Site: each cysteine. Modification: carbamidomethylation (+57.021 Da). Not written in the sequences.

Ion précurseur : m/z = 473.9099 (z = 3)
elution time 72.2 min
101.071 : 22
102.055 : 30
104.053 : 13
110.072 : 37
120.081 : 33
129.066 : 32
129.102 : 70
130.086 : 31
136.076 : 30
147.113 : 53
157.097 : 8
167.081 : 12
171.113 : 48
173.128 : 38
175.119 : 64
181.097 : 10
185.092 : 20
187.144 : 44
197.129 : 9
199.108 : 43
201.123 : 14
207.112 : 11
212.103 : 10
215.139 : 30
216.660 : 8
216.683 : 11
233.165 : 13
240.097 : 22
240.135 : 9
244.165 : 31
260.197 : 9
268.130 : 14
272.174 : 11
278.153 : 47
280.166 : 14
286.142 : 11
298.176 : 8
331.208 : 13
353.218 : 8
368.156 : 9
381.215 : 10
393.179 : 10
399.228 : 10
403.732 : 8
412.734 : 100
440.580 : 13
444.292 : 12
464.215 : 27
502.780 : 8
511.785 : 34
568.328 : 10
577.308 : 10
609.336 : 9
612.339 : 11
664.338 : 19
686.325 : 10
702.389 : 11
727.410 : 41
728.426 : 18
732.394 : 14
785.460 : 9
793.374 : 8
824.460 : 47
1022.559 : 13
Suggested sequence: EQQKLESIADMK, probability 99%
Modified residues: none; Elemental formula: C59H102N16O22S; Explained intensity: 27%; Bond coverage: 7 of 11; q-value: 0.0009; Protein: Vacuolar protein sorting-associated protein 45 (VPS45, Q9NRW7); Protein's organism: Homo sapiens; Neutral mass: 1418.708 Da
Fragment matches: 101.071 [immonium Q]; 102.055 [a1]; 104.053 [immonium M]; 129.102 [y1-H2O]; 130.086 [y1-NH3]; 147.113 [y1]; 240.097 [b2-H2O]; 278.153 [y2]; 368.156 [b3-H2O]; 393.179 [y3]; 464.215 [y4]; 577.308 [y5]; 609.336 [b5-H2O]; 664.338 [y6]; 793.374 [y7]
Probable co-eluting peptide: TPSLPTPPTREPK, charge 3, m/z 474.26; its peaks: 199.108 [b2]; 244.165 [y2]; 286.142 [b3]; 727.410 [y6]; 824.460 [y7]; 1022.559 [y9]

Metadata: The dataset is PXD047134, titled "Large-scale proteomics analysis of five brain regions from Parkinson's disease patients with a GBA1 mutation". Species sampled: Homo sapiens. Conditions of this sample: material: brain tissue; clinical group: idiopathic Parkinson's disease. Digested with trypsin. Acquisition: HCD on Q Exactive HF.